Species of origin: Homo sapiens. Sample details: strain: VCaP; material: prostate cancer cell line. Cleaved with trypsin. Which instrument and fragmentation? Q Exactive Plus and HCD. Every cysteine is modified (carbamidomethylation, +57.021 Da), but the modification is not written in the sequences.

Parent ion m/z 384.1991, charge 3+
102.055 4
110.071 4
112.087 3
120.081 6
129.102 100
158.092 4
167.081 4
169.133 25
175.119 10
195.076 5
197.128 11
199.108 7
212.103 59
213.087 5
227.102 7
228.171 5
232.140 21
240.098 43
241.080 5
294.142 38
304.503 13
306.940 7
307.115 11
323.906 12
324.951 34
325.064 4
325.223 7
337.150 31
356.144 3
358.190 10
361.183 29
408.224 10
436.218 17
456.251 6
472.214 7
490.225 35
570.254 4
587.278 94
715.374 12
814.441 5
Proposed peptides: {"QE[Dehydrated]PVKPEEGR": "85%", "other": "15%"}
Elemental formula: C49H79N15O17
Precursor mass error: -2.1 ppm
Backbone bonds with an ion: 8 of 9
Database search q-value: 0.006
Protein match: Transforming protein RhoA (RHOA, P61586)
Location: 136-145
Fragment ions:
y1 +R 175.119
y2 +G 232.140
y3 +E 361.183
y4 +E 490.225
y5 +P 587.278
y5++ 294.142
y6 +K 715.374
y6++ 358.190
y7 +V 814.441
y8++ +P 456.251
y8+++ 304.503
b2 +QE[Dehydrated] 240.098
b3 +P 337.150
b4 +V 436.218
y1-NH3 158.092
y4-H2O 472.214
y5-NH3 570.254
a2 212.103
a4 408.224
internal PV-CO 169.133
internal PV 197.128
internal PE-CO 199.108
internal PE 227.102
internal VK 228.171
internal PVK 325.223
internal PEE 356.144
imm(E) 102.055
imm(R-NH3) 112.087